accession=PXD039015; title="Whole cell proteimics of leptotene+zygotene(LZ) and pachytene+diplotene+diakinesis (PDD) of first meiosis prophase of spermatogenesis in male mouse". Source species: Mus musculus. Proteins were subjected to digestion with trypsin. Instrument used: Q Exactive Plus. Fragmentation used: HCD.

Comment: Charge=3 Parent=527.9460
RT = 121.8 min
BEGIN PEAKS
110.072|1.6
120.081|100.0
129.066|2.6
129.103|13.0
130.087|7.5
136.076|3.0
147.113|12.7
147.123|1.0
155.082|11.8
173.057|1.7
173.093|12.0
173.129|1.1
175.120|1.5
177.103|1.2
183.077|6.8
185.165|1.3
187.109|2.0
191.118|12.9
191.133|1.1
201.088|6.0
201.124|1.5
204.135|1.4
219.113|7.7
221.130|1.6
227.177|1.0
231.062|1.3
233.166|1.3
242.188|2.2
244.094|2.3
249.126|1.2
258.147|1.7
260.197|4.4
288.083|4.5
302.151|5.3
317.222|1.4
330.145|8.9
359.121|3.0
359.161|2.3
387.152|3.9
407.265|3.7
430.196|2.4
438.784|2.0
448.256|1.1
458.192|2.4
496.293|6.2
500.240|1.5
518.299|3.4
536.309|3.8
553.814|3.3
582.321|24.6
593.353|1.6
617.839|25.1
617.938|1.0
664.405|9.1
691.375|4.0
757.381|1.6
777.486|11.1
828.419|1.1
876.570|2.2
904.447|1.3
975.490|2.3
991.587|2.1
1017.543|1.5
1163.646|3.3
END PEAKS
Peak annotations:
mz,ion
120.081,F immonium
129.066,internal-AG
129.103,y1-H2O+
130.087,y1-NH3+
147.113,y1+
173.057,internal-GD
173.093,a2+
183.077,b2-H2O+
191.118,internal-AF-CO
201.088,b2+
204.135,y3++
219.113,internal-AF
231.062,internal-DD
242.188,y2-H2O+
244.094,internal-AGD
258.147,internal-KE
260.197,y2+
288.083,internal-GDD
330.145,b3-H2O+
359.121,internal-AGDD
387.152,internal-GDDV
407.265,y3+
438.784,y7++
496.293,y8++
518.299,y4-H2O+
536.309,y4+
553.814,y9++
582.321,y10++
617.839,y11++
664.405,y5+
691.375,y12++
777.486,y6+
876.570,y7+
991.587,y8+
1163.646,y10+
Proposed peptide: EAFAGDDVIKEFLK
ID confidence: 99%
Elemental formula: C73H112N16O23
Precursor mass error: +4.8 ppm
Explained intensity: 84%
Bonds covered: 12 of 13
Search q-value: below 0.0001
Source protein: U3 small nucleolar RNA-associated protein 14 homolog A (Utp14a, Q640M1)
Taxon: Mus musculus
Neutral mass: 1580.816 Da
Order not fixed by the main ion series: E1-A2